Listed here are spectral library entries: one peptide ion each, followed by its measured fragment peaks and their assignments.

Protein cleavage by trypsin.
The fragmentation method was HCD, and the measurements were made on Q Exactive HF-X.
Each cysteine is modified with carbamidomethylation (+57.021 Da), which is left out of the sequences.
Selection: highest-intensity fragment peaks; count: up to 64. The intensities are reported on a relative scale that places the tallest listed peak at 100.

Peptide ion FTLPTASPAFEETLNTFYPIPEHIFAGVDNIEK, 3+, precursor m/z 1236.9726
120.083 | 42 imm(F),
136.077 | 14 imm(Y),
171.115 | 11 internal PT-CO,
176.110 | 10,
181.099 | 13 internal PT-H2O,
183.152 | 13,
199.110 | 15 internal PT,
221.131 | 21 a2,
231.116 | 100 b2-H2O,
249.127 | 41 b2,
252.138 | 27 internal PTA-H2O,
270.149 | 26 internal PTA,
276.159 | 10 y2,
300.910 | 11,
300.953 | 27,
339.170 | 27 internal NIE-H2O,
344.201 | 53 b3-H2O,
357.182 | 40 internal NIE,
503.292 | 30 y4,
525.274 | 11 internal PTASPA,
587.291 | 11,
613.342 | 14 b6-H2O,
618.316 | 13 y5,
631.350 | 16 b6,
672.348 | 13,
680.330 | 10,
682.364 | 15,
700.375 | 26 b7-H2O,
718.386 | 19 b7,
734.885 | 64 y13^2+,
744.859 | 10,
745.370 | 10,
774.409 | 23 y7,
801.389 | 14,
839.956 | 35 y15^2+,
845.441 | 12 y8,
921.480 | 19 y16^2+,
921.997 | 18,
992.517 | 32 y9,
997.843 | 11,
1105.589 | 15 y10,
1110.896 | 20,
1111.213 | 18,
1116.563 | 55 y30^3+,
1154.264 | 11 y31^3+,
1210.134 | 11,
1242.645 | 10 y11,
1274.156 | 10 y22^2+,
1338.654 | 11 y23^2+,
1339.176 | 15,
1339.699 | 10,
1412.698 | 15,
1468.764 | 58 y13,
1487.738 | 15 b14-H2O,
1496.255 | 60 y26^2+,
1539.773 | 24 y27^2+,
1575.785 | 12,
1665.833 | 10 y30-NH3^2+,
1674.329 | 30 y30^2+,
1675.864 | 14,
1678.880 | 41 y15,
1679.909 | 37,
1680.881 | 12,
1841.931 | 11 y16
Probability: 99%